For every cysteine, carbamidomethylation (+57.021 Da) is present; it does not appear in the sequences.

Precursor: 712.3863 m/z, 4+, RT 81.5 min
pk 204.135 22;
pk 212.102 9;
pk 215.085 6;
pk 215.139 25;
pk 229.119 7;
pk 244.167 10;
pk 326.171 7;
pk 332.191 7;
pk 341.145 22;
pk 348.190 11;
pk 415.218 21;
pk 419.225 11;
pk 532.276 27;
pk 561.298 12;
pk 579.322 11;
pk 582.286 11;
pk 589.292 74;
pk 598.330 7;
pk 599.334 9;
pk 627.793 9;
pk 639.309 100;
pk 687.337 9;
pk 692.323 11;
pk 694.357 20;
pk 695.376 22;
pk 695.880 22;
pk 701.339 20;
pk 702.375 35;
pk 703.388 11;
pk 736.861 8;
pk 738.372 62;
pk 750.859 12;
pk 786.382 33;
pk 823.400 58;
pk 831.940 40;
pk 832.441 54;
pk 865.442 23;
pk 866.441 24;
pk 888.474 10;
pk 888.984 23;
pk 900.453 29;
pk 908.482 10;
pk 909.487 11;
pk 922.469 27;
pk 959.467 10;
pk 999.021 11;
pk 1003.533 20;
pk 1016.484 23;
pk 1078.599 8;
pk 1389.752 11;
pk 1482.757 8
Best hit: TIEAVKGVTVHINQGDIYGIVGYSGAGK
ID confidence: very likely
Modified residues: none | Chemical formula: C127H204N34O40 | Calculated monoisotopic mass: 2845.4974 Da | Share of listed intensity explained: 36% | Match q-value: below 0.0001 | From protein: Methionine import ATP-binding protein MetN (metN, Q93DA2) | Location: 21-48 | Taxon: Streptococcus mutans
What each peak is: 204.135 y(2) | 215.139 b(2) | 326.171 b(3)-18 | 332.191 y(4) | 415.218 b(4) | 419.225 y(5) | 582.286 y(6) | 639.309 y(7) | 738.372 y(8) | 831.940 b(16)^2+ | 832.441 b(16)^2+ iso1 | 888.474 b(17)^2+ | 908.482 y(10) | 909.487 y(10) iso1

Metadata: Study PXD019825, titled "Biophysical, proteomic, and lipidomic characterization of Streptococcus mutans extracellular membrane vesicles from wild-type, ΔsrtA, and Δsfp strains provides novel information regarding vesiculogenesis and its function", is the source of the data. The sample analysed here came from Streptococcus mutans serotype C. The sample: material: cytoplasmic membrane; medium: Terleckyj defined medium; genotype: srtA deletion. The digest was prepared with trypsin. For these measurements the instrument was Q Exactive HF.